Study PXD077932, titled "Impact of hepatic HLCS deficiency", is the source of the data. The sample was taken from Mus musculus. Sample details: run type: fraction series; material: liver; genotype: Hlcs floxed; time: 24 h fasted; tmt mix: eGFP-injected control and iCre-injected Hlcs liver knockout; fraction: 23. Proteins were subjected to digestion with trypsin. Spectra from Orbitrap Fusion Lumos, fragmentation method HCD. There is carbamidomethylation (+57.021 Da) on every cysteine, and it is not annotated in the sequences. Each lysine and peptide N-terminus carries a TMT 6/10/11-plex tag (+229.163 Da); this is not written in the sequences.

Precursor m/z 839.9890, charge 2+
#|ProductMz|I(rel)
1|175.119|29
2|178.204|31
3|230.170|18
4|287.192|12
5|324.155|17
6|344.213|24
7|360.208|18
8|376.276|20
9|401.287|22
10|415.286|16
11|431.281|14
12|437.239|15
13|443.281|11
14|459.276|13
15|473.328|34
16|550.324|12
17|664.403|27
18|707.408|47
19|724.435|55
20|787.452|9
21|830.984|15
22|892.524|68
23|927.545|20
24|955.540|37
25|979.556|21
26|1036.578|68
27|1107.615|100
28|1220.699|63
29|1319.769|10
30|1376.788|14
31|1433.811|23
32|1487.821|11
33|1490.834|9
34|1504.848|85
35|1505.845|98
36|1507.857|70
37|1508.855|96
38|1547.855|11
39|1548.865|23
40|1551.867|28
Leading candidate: no peptide assigned
Observed mass: 1677.963 Da